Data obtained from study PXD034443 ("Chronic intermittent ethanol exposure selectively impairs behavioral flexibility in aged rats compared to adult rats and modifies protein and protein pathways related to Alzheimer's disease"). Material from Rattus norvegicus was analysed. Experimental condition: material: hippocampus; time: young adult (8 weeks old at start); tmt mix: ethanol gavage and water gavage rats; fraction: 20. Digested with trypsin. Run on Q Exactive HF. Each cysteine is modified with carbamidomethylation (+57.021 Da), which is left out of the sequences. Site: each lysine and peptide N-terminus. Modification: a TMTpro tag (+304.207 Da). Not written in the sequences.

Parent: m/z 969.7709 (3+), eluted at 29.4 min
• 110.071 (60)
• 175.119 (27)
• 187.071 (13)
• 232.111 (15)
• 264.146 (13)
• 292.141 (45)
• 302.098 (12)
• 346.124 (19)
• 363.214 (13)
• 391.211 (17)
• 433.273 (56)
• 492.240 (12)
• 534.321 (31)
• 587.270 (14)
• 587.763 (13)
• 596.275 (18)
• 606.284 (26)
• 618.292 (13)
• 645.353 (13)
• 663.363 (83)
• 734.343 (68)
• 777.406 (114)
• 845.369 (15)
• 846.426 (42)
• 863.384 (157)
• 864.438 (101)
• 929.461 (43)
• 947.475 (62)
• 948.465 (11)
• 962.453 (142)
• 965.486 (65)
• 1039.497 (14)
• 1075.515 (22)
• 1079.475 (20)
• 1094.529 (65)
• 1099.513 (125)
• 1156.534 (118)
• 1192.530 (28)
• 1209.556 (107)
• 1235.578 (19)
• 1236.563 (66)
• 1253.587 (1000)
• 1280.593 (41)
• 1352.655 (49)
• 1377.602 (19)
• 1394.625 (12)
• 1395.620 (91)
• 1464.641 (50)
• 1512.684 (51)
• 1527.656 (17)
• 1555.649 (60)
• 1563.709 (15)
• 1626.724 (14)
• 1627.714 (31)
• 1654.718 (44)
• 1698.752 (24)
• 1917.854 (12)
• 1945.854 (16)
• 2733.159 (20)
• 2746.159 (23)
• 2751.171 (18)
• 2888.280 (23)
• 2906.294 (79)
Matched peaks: 1253.587 = y11 | 863.384 = y7 | 962.453 = y8 | 1099.513 = y9 | 1156.534 = y10 | 777.406 = b4 | 1209.556 = b8 | 864.438 = b5 | 1395.620 = b10 | 663.363 = b3 | 734.343 = y6 | 1236.563 = y11-NH3 | 1094.529 = b7 | 965.486 = b6 | 947.475 = b6-H2O | 1555.649 = b11 | 110.071 = imm H | 433.273 = b1 | 1512.684 = y13 | 1352.655 = y12 | 292.141 = PGH internal | 1654.718 = b12 | 846.426 = b5-H2O | 1280.593 = b9 | 534.321 = b2 | 1627.714 = y14 | 1192.530 = b8-NH3 | 175.119 = y1 | 606.284 = y5 | 1698.752 = y15 | 1235.578 = y11-H2O | 346.124 = TED internal | 1377.602 = b10-H2O | 391.211 = VPGH internal | 1527.656 = a11 | 1945.854 = b15 | 845.369 = y7-H2O | 1626.724 = a12 | 645.353 = b3-H2O | 618.292 = y11-H2O 2+ | 187.071 = DA internal | 302.098 = DAD internal | 492.240 = y4 | 1917.854 = a15 | 948.465 = b6-NH3
Peptide candidates:
1) QTENSTEDADCVPGHVEQNTSER (very strong, 99%)
Mods: only the fixed ones | Precursor error: -0.0 ppm | Explained intensity: 88% | Protein: E3 ubiquitin-protein ligase Praja-2 (Pja2, Q63364) | Protein positions: 277-299 | Taxon: Rattus norvegicus | Order not shown by the fragments: T20-E22